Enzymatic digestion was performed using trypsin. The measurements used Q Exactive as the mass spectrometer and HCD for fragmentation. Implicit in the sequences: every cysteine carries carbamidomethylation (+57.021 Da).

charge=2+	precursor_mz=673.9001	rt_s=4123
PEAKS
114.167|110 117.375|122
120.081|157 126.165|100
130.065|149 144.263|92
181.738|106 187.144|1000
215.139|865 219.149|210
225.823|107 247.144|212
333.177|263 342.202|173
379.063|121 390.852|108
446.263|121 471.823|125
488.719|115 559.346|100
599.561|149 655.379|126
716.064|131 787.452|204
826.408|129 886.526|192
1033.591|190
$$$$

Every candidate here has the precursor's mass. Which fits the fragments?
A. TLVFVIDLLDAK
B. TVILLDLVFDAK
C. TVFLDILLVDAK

Option A: TLVFVIDLLDAK.

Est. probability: 99%
Ion assignments: 333.18 (y3 +DAK) | 446.26 (y4 +L) | 559.35 (y5 +L) | 787.45 (y7 +ID) | 886.53 (y8 +V) | 1033.59 (y9 +F) | 215.14 (b2 +TL) | 187.14 (a2) | 219.15 (internal VF-CO) | 247.14 (internal VF) | 342.20 (internal IDL) | 120.08 (immonium F)